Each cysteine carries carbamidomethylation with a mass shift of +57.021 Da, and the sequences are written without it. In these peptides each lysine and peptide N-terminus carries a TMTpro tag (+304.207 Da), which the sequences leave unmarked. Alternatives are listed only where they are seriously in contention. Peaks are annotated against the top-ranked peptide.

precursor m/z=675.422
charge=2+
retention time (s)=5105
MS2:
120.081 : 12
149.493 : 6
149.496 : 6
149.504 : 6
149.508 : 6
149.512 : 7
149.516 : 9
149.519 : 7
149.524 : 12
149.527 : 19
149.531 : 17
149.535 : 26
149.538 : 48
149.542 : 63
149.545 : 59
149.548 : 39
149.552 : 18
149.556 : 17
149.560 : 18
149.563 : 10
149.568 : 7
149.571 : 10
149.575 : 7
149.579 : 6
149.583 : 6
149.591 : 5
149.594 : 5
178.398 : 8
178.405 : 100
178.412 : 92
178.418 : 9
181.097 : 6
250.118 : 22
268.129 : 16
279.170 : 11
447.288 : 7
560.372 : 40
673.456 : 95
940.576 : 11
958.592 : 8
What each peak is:
| m/z | ion |
|---|---|
| 279.170 | y2 |
| 447.288 | b2 |
| 560.372 | b3 |
| 673.456 | b4 |
| 958.592 | b7 |
| 940.576 | b7-H2O |
| 120.081 | imm F |
Proposed peptides:
#1 AAILPTSIFL	confident
Modified residues: only the fixed ones
Bond coverage: 5 of 9
Protein match: Protein arginine N-methyltransferase 5 (PRMT5, O14744)
Residues: 228-237
Taxon: Homo sapiens

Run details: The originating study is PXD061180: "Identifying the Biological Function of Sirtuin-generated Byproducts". The sample was taken from Homo sapiens. Digested with trypsin. Mass spectrometer Orbitrap Fusion Lumos, fragmentation HCD.